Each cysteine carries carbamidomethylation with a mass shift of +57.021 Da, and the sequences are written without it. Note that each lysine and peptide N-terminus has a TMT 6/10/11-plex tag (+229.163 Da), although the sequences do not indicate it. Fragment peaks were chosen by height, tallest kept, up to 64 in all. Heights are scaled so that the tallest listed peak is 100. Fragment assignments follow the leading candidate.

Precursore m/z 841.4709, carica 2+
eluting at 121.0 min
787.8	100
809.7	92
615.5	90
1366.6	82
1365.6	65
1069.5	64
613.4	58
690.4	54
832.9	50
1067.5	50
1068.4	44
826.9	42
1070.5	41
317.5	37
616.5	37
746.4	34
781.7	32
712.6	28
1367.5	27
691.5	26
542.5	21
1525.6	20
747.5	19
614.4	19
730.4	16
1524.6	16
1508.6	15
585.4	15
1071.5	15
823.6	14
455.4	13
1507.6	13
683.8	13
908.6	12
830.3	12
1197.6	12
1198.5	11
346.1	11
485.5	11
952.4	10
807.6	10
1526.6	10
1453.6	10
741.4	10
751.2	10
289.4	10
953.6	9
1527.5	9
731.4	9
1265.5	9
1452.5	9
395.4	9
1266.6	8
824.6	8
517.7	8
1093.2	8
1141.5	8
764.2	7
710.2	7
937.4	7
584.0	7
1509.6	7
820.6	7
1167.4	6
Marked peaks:
317.5 → b1
485.5 → b3
542.5 → b4
585.4 → a5
613.4 → b5
614.4 → b5 M+1
615.5 → y5
616.5 → y5 M+1
710.2 → b6
712.6 → y6-H2O
730.4 → y6
731.4 → y6 M+1
823.6 → b7
824.6 → b7 M+1
832.9 → prec-H2O^2
952.4 → b8
1067.5 → b9
1069.5 → y9
1070.5 → y9 M+1
1197.6 → y11
1265.5 → b11
1266.6 → b11 M+1
1365.6 → y13
Peptide matches:
* SPAGAPLEDVVIER, very high, 99%
PTMs: only the fixed ones
Formula: C71[13C]4H125N18[15N]O24
Calculated monoisotopic mass: 1680.9249 Da
Error: +1.4 ppm
Species: Mus musculus
Neutral mass: 1680.927 Da
Order not shown by the fragments: P2-A3, I12-R14

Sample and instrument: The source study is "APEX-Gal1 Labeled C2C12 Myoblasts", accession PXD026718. Sample organism: Mus musculus. Sample details: strain: C2C12; material: myoblast cells; treatment: APEX-galectin-1 proximity labeling; extract: streptavidin enrichment of biotinylated proteins. Proteins were cut into peptides with trypsin. Tandem mass spectra were obtained on Orbitrap Fusion by means of CID fragmentation. Fragments were measured at unit resolution, so match them within 0.5 m/z.